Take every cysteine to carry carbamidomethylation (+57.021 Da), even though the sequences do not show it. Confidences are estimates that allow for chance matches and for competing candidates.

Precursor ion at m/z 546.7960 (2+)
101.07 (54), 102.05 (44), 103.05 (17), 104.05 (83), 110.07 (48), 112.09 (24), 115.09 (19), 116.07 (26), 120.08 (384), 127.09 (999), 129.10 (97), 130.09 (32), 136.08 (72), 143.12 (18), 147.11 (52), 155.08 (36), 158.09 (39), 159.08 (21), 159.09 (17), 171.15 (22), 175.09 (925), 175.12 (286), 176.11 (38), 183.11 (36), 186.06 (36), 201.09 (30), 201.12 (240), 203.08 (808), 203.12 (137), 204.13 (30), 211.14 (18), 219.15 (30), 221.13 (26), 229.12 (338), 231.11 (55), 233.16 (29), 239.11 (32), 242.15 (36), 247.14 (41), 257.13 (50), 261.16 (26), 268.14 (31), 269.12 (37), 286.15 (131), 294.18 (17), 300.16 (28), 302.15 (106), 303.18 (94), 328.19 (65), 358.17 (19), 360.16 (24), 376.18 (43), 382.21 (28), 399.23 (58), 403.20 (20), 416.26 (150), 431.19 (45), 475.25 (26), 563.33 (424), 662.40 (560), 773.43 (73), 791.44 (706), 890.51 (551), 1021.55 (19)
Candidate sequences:
#1 AMVEVFLQR [99%]
Molecular formula: C49H81N13O13S | Theoretical neutral mass: 1091.5798 Da | Share of listed intensity explained: 78% | Bond coverage: 8 of 8 | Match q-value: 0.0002 | Neutral mass: 1091.577 Da | Residues whose order the peaks leave open: none
Peak assignments: imm(Q) (101.07); imm(E) (102.05); imm(M) (104.05); imm(R-NH3) (112.09); imm(F) (120.08); y1-NH3 (158.09); a2 (175.09); y1 (175.12); int. VE-CO (201.12); b2 (203.08); int. MV-CO (203.12); int. VF-CO (219.15); int. VE (229.12); int. MV (231.11); int. FL-CO (233.16); int. LQ (242.15); int. VF (247.14); int. FL (261.16); y2-NH3 (286.15); b3 (302.15); y2 (303.18); int. VEV (328.19); int. EVF-H2O (358.17); int. MVE (360.16); int. EVF (376.18); y3-NH3 (399.23); a4 (403.20); y3 (416.26); b4 (431.19); int. VEVF (475.25); y4 (563.33); y5 (662.40); y6-H2O (773.43); y6 (791.44); y7 (890.51); y8 (1021.55)

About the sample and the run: Enzyme used for proteolysis: trypsin. Recorded with HCD fragmentation (instrument: Q Exactive HF).